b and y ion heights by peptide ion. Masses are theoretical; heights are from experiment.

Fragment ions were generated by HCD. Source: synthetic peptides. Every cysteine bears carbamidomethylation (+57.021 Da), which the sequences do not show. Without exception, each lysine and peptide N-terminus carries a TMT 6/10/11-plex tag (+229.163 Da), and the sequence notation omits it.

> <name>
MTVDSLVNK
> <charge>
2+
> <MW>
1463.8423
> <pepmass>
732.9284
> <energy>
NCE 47
mz, Height, ion
361.21, 929, b1
376.28, 420, y1
462.26, 749, b2
490.32, 460, y2
561.33, 180, b3
589.39, 190, y3
676.35, 999, b4
702.47, 40, y4
763.39, 500, b5
789.50, 100, y5
876.47, 110, b6
904.53, 40, y6
975.54, 30, b7

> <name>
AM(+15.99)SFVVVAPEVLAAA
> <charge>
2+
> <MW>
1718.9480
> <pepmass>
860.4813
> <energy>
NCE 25
mz, Height, ion
161.09, 10, y2
345.21, 20, y4
444.28, 10, y5
670.38, 60, y7
682.34, 10, b4
741.41, 40, y8
781.41, 70, b5
880.48, 180, b6
979.55, 380, b7
1050.59, 999, b8
1276.68, 60, b10
1375.75, 40, b11

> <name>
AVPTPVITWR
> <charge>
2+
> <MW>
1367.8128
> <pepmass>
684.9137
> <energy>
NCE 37
mz, Height, ion
175.12, 268, y1
301.21, 889, b1
361.20, 61, y2
386.23, 12, y6 2+
400.28, 767, b2
462.25, 49, y3
497.33, 24, b3
575.33, 37, y4
598.38, 207, b4
771.45, 122, y6
794.50, 219, b6
872.50, 24, y7
907.58, 85, b7
969.55, 999, y8
1008.63, 85, b8
1068.62, 183, y9
1194.71, 61, b9

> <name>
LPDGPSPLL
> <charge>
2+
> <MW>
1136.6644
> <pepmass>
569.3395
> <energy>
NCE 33
mz, Height, ion
132.10, 30, y1
245.19, 90, y2
342.24, 549, y3
343.25, 320, b1
429.27, 10, y4
555.33, 240, b3
612.36, 270, b4
709.41, 30, b5
795.42, 50, y8
796.44, 999, b6
1006.58, 80, b8

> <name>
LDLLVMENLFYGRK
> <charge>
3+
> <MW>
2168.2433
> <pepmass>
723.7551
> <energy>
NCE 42
mz, Height, ion
295.20, 30, y3 2+
343.25, 230, b1
376.28, 390, y1
376.73, 60, y4 2+
450.27, 50, y5 2+
458.28, 999, b2
506.81, 60, y6 2+
532.38, 20, y2
563.83, 170, y7 2+
571.37, 529, b3
589.40, 70, y3
628.35, 30, y8 2+
684.45, 659, b4
693.87, 70, y9 2+
743.41, 100, y10 2+
752.46, 70, y4
783.52, 539, b5
799.95, 80, y11 2+
856.49, 100, y12 2+
897.49, 20, b13 2+
899.53, 100, y5
914.01, 60, y13 2+
914.56, 160, b6
1012.61, 30, y6
1043.60, 90, b7
1126.66, 70, y7
1157.64, 80, b8
1255.70, 60, y8
1270.73, 20, b9
1386.74, 110, y9
1485.81, 60, y10
1598.89, 10, y11

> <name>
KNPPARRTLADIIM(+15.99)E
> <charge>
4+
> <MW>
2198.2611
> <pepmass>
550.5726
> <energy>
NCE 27
mz, Height, ion
148.06, 200, y1
295.10, 300, y2
498.32, 67, b9 3+
521.26, 33, y4
560.34, 999, b11 3+
598.04, 433, b12 3+
635.73, 932, b13 3+
684.74, 300, b14 3+

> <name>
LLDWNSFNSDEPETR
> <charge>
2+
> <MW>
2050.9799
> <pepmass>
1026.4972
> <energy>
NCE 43
mz, Height, ion
175.12, 509, y1
276.17, 999, y2
343.25, 889, b1
405.21, 30, y3
456.34, 250, b2
502.26, 829, y4
571.37, 859, b3
631.30, 360, y5
746.33, 20, y6
757.44, 70, b4
833.36, 20, y7
871.49, 80, b5
947.41, 20, y8
958.52, 50, b6
1094.47, 10, y9
1181.51, 20, y10
1219.63, 10, b8
1295.55, 10, y11
1481.63, 20, y12

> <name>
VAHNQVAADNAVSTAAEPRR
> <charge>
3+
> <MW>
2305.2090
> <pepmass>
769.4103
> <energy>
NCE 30
mz, Height, ion
175.12, 222, y1
214.64, 189, y3 2+
329.24, 222, b1
390.22, 311, b5 2+
400.28, 189, b2
428.27, 400, y3
439.76, 300, b6 2+
444.24, 67, y8 2+
475.27, 244, b7 2+
493.77, 78, y9 2+
510.79, 133, b8 2+
537.33, 100, b3
568.31, 122, b9 2+
586.31, 999, y11 2+
625.33, 255, b10 2+
628.35, 78, y5
643.83, 67, y12 2+
651.38, 89, b4
660.85, 644, b11 2+
710.38, 244, b12 2+
714.86, 67, y14 2+
753.90, 255, b13 2+
764.40, 389, y15 2+
779.44, 89, b5
828.43, 100, y16 2+
885.45, 189, y17 2+
887.47, 333, y8
939.98, 222, b17 2+
949.54, 111, b7
953.98, 155, y18 2+
986.54, 111, y9
989.50, 355, y19 2+
1066.56, 266, b19 2+
1135.61, 444, b9
1171.62, 78, y11

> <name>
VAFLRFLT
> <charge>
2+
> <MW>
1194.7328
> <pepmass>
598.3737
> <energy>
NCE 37
mz, Height, ion
233.15, 80, y2
329.24, 569, b1
400.28, 290, b2
408.77, 999, b5 2+
482.30, 340, b6 2+
538.84, 350, b7 2+
547.34, 829, b3
649.40, 110, y5
660.43, 330, b4
796.47, 110, y6
867.51, 529, y7

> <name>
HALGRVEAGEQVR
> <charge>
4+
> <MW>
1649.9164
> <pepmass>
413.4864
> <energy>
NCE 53
mz, Height, ion
175.12, 999, y1
184.12, 639, b1 2+
219.64, 30, b2 2+
255.50, 50, b5 3+
274.19, 220, y2
276.18, 10, b3 2+
304.69, 20, b4 2+
367.23, 789, b1
382.74, 110, b5 2+
402.25, 110, y3
438.27, 260, b2
496.80, 40, b7 2+
531.29, 20, y4
551.35, 50, b3
588.31, 40, y5
608.37, 40, b4
659.35, 50, y6
788.39, 30, y7
887.46, 10, y8